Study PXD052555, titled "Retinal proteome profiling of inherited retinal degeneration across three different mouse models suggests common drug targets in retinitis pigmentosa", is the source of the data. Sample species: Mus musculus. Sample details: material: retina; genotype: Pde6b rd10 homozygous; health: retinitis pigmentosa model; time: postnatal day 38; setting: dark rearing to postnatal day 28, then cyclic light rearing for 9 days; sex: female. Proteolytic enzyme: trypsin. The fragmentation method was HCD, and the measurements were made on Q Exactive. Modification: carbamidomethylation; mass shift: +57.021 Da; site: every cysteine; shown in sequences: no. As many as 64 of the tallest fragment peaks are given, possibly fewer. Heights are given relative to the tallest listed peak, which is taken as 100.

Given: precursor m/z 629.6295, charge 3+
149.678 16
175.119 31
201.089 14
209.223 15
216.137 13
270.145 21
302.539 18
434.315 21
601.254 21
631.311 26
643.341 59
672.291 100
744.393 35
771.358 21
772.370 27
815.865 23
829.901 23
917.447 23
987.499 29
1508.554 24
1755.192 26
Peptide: REEGEAVEAGDTPEELR
Est. probability: 90%
Elemental formula: C76H123N23O33
Theoretical neutral mass: 1885.8654 Da
Error: +0.7 ppm
Species: Mus musculus
Neutral mass: 1885.867 Da
Matched peaks: y1 175.119, b5 601.254, y5 643.341, b6 672.291, y6 744.393, b7 771.358